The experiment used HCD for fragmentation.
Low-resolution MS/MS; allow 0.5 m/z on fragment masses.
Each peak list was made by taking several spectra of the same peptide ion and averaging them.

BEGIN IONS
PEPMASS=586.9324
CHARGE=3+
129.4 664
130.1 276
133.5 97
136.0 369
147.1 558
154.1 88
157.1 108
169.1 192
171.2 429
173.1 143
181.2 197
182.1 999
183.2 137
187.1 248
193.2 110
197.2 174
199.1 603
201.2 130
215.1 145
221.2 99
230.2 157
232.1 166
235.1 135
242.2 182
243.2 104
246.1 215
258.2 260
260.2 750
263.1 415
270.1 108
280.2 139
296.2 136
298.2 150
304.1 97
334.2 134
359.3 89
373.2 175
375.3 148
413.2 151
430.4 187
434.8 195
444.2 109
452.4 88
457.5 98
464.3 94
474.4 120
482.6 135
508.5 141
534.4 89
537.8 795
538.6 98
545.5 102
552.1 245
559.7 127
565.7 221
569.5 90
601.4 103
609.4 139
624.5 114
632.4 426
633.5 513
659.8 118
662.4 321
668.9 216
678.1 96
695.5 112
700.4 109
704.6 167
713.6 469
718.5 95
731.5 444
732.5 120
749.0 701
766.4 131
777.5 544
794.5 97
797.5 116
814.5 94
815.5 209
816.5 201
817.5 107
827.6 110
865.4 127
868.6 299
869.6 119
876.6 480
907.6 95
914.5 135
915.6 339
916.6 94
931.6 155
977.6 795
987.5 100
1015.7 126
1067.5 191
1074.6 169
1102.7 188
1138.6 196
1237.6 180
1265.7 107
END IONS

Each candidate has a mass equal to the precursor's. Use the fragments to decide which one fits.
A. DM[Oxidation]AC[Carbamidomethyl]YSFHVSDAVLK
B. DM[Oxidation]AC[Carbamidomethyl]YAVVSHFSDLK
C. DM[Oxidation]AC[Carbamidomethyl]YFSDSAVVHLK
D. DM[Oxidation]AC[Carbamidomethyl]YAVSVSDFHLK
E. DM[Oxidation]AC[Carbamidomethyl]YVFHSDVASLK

A - DM[Oxidation]AC[Carbamidomethyl]YSFHVSDAVLK. Compare the matched b and y ions: 21 for A, 16 for B, 15 for C, 16 for D and 12 for E.

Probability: 99%
Marked peaks:
260.2  y(2)+
749.0  y(13)++
147.1  y(1)+
633.5  y(11)++
713.6  y(12)++
731.5  y(7)+
632.4  y(6)+
263.1  b(2)+
136.0  immonium Y
868.6  y(8)+
130.1  y(1)-NH3+
552.1  y(10)++
434.8  y(8)++
1102.7  y(10)+
430.4  y(4)+
242.2  y(2)-H2O+
508.5  y(9)++
235.1  a(2)+
334.2  b(3)+
1015.7  y(9)+
732.5  y(7)+ isotope
869.6  y(8)+ isotope
1265.7  y(11)+
359.3  y(3)+